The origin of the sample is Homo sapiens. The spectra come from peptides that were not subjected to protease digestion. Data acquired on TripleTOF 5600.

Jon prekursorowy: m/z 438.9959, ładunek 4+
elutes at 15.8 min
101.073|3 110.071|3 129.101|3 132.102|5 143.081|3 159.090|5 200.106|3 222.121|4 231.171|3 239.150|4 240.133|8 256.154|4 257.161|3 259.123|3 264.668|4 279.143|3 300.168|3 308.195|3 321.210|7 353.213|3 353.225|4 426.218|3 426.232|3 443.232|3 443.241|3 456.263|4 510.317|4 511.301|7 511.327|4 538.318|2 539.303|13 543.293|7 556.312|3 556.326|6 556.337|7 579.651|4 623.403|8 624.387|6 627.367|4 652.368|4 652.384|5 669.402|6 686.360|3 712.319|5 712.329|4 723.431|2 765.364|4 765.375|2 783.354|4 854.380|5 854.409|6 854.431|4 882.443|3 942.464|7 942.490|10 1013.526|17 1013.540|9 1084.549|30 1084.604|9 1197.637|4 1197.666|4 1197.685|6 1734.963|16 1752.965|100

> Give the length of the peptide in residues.
The peptide is 16 residues long.

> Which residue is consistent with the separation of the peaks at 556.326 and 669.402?
The observed gap, 113.076, agrees with the residue mass of leucine or isoleucine (L/I), 113.084.

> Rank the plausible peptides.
{"QKWLLAAGAQKCHSVI": 0.99}

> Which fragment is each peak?
y_1+ (132.102); y_2+ (231.171); y_6+ (686.360); y_8++ (443.232); y_9+ (942.490); y_10+ (1013.526); y_11+ (1084.549); y_12+ (1197.637); b_2+ (257.161); b_3+ (443.241); b_3++ (222.121); b_4+ (556.326); b_5+ (669.402); b_2-H2O+ (239.150); b_2-NH3+ (240.133); b_3-NH3+ (426.218); b_4-H2O+ (538.318); b_4-NH3+ (539.303); b_5-NH3+ (652.384); b_6-NH3+ (723.431); precursor+ (1752.965); imm(H) (110.071); imm(W) (159.090)

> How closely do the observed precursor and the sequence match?
Calculated m/z 438.9949 implies an error of +2.3 ppm.

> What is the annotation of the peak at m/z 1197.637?
The ion y_12+ gives the peak at m/z 1197.637; it corresponds to the last 12 residues (LAAGAQKCHSVI), charge 1+.

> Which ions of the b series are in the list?
b2, b3, b4 and b5.

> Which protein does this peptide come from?
Tripeptidyl-peptidase 1 (TPP1, O14773), residues 100 to 115.